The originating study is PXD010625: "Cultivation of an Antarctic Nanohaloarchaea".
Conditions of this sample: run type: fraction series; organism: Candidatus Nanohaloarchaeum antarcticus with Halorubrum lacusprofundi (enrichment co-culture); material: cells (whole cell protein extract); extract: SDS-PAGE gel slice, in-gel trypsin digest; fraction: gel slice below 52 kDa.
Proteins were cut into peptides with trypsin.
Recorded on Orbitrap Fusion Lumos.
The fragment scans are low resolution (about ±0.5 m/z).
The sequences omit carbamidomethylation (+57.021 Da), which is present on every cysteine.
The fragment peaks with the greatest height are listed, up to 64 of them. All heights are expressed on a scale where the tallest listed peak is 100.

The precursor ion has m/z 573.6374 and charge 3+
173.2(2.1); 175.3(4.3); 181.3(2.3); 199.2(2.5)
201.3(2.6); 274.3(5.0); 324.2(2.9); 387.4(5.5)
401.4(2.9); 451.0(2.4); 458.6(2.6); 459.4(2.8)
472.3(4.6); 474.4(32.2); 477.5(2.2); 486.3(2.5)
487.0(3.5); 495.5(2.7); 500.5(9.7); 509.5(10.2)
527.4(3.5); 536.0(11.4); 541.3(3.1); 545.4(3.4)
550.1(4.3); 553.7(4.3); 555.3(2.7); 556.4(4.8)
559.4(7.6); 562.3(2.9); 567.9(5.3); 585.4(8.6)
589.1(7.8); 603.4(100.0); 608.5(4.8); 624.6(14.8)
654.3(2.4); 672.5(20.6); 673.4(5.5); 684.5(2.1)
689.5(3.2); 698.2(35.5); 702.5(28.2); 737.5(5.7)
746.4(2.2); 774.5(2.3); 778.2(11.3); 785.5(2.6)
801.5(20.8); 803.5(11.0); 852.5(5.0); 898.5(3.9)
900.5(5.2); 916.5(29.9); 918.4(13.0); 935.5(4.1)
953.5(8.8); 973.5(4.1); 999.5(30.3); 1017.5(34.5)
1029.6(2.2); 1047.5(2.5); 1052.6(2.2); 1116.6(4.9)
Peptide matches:
1. KPM(+15.99)VSLEDTVESLVR (0.99)
Mods: oxidation on M3
Calculated monoisotopic mass: 1717.8920 Da
Error: -1.0 ppm
Bond coverage: 11 of 14
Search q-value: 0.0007
Precursor neutral mass: 1717.890 Da
Residues whose order the peaks leave open: K1-V4
Peak labels:
173.2(2.1) <unknown>; 175.3(4.3) <y1>; 181.3(2.3) <unknown>; 199.2(2.5) <unknown>
201.3(2.6) <unknown>; 274.3(5.0) <y2>; 324.2(2.9) <unknown>; 387.4(5.5) <y3>
401.4(2.9) <b7++>; 451.0(2.4) <unknown>; 458.6(2.6) <unknown>; 459.4(2.8) <unknown>
472.3(4.6) <b4>; 474.4(32.2) <y4>; 477.5(2.2) <unknown>; 486.3(2.5) <unknown>
487.0(3.5) <unknown>; 495.5(2.7) <unknown>; 500.5(9.7) <b9-H2O++>; 509.5(10.2) <b9++>
527.4(3.5) <unknown>; 536.0(11.4) <unknown>; 541.3(3.1) <b5-H2O>; 545.4(3.4) <unknown>
550.1(4.3) <unknown>; 553.7(4.3) <unknown>; 555.3(2.7) <unknown>; 556.4(4.8) <unknown>
559.4(7.6) <b5>; 562.3(2.9) <unknown>; 567.9(5.3) <unknown>; 585.4(8.6) <y5-H2O>
589.1(7.8) <unknown>; 603.4(100.0) <y5>; 608.5(4.8) <unknown>; 624.6(14.8) <y11++>
654.3(2.4) <unknown>; 672.5(20.6) <b6>; 673.4(5.5) <b6 isotope>; 684.5(2.1) <y6-H2O>
689.5(3.2) <unknown>; 698.2(35.5) <unknown>; 702.5(28.2) <y6>; 737.5(5.7) <unknown>
746.4(2.2) <unknown>; 774.5(2.3) <unknown>; 778.2(11.3) <unknown>; 785.5(2.6) <y7-H2O>
801.5(20.8) <b7>; 803.5(11.0) <y7>; 852.5(5.0) <unknown>; 898.5(3.9) <b8-H2O>
900.5(5.2) <y8-H2O>; 916.5(29.9) <b8>; 918.4(13.0) <y8>; 935.5(4.1) <unknown>
953.5(8.8) <unknown>; 973.5(4.1) <unknown>; 999.5(30.3) <b9-H2O>; 1017.5(34.5) <b9>
1029.6(2.2) <y9-H2O>; 1047.5(2.5) <y9>; 1052.6(2.2) <unknown>; 1116.6(4.9) <b10>